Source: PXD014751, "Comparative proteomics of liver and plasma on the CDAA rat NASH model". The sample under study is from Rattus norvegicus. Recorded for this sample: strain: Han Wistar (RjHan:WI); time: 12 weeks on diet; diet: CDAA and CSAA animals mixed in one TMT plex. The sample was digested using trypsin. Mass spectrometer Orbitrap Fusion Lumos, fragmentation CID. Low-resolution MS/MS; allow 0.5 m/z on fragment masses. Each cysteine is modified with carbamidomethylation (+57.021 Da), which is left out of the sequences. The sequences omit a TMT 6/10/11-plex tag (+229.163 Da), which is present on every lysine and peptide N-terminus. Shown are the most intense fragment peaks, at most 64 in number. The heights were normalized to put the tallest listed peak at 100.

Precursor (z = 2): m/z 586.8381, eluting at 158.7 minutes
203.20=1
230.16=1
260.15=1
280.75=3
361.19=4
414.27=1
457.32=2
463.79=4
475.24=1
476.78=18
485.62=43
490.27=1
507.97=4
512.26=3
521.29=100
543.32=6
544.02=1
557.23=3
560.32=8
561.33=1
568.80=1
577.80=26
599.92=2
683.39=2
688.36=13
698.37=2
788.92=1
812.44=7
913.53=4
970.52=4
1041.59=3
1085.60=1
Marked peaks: {"y2+ +AL": 203.20, "y3+ +G": 260.15, "y4+ +T": 361.19, "y7+ +PTE": 688.36, "b6+": 812.44, "b7+ +T": 913.53, "b8+ +G": 970.52, "b9+ +A": 1041.59, "a3+": 457.32, "precursor-H2O++": 577.80}
Match: VGVPTETGAL (confident, 99%)
Modifications: only the fixed ones | Theoretical neutral mass: 1171.6651 Da | Share of listed intensity explained: 24% | Bonds covered: 5 of 9 | Source protein: 3-ketoacyl-CoA thiolase, mitochondrial (Acaa2, P13437) | Protein's organism: Rattus norvegicus | Cleavage: one end was not made by the enzyme | Stretches of unproven order: V1-V3, P4-E6